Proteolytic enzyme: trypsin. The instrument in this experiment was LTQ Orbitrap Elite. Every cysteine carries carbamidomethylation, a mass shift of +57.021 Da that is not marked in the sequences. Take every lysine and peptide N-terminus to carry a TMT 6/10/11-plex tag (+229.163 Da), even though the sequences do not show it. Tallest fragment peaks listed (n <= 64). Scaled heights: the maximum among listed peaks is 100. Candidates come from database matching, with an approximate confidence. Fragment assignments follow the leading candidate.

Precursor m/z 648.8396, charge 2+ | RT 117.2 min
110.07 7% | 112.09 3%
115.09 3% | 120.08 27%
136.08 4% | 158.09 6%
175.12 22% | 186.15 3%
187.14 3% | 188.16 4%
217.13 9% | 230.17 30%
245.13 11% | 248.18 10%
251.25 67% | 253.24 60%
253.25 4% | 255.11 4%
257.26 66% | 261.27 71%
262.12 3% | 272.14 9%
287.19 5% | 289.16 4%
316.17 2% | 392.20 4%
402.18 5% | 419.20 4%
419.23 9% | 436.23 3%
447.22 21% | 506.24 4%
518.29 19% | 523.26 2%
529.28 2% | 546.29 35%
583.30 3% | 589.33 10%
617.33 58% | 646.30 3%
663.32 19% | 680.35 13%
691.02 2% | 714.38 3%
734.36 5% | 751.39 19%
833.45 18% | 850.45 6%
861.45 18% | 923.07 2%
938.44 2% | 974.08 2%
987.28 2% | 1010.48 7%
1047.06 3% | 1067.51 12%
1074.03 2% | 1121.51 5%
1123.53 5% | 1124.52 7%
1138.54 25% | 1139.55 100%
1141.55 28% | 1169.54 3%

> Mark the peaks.
y_1 +R (175.12) | y_2 +N (289.16) | y_3 +F (436.23) | y_4 +F (583.30) | y_5 +P (680.35) | y_6 +A (751.39) | y_7 +V (850.45) | y_8 +C (1010.48) | b_1 +G (287.19) | b_2 +C (447.22) | b_3 +V (546.29) | b_4 +A (617.33) | b_5 +P (714.38) | b_6 +F (861.45) | y_1-NH3 (158.09) | y_2-NH3 (272.14) | y_3-NH3 (419.20) | y_5-NH3 (663.32) | y_6-NH3 (734.36) | a_2 (419.23) | a_3 (518.29) | a_4 (589.33) | a_6 (833.45) | int APF (316.17) | int PFF (392.20) | int PFFN (506.24) | imm. R-NH3 (112.09) | imm. F (120.08) | whole tag (230.17)

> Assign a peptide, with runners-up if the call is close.
1. GCVAPFFNR (prob. 99%)

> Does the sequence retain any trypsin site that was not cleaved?
No site was missed.

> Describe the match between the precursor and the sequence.
The error is -0.1 ppm, given a calculated m/z of 648.8397.

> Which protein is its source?
Hsp90 chaperone protein kinase-targeting subunit (MGAL_10B003765, A0A8B6E8R1), residues 232 to 240.

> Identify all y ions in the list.
y1, y2, y3, y4, y5, y6, y7 and y8.